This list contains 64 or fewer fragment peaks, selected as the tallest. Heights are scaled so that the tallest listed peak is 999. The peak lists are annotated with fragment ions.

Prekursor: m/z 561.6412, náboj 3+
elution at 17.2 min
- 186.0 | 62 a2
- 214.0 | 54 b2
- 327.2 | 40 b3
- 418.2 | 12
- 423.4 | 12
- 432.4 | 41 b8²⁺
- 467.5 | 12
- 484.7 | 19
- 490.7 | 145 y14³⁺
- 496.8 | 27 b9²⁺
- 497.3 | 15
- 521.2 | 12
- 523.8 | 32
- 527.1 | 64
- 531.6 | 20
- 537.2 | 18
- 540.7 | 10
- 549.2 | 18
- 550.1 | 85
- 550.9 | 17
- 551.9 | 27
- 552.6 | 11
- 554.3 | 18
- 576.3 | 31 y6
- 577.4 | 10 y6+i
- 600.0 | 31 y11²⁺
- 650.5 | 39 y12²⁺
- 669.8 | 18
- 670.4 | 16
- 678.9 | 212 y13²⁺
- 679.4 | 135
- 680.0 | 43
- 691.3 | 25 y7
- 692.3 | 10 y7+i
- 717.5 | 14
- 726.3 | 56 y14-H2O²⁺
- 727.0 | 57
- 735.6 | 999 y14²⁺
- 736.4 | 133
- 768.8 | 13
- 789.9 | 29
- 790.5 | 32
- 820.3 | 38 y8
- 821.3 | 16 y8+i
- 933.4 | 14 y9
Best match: NVLGTHKIEDGTLASK
ID confidence: near certain, 99%
Monoisotopic mass: 1681.8999 Da
Precursor error: +1.1 ppm
Intensity explained: 67%
Bond coverage: 8 of 15
From protein: Apolipoprotein B-100 (APOB, P04114)
Precursor neutral mass: 1681.902 Da
Order not fixed by the main ion series: N1-V2, H6-K7, G11-K16

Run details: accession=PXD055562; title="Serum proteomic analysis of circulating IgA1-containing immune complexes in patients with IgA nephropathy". Sample organism: Homo sapiens. Protease for the digest: trypsin. The measurements were made on LTQ Orbitrap Velos. Fragments were measured at unit resolution, so match them within 0.5 m/z.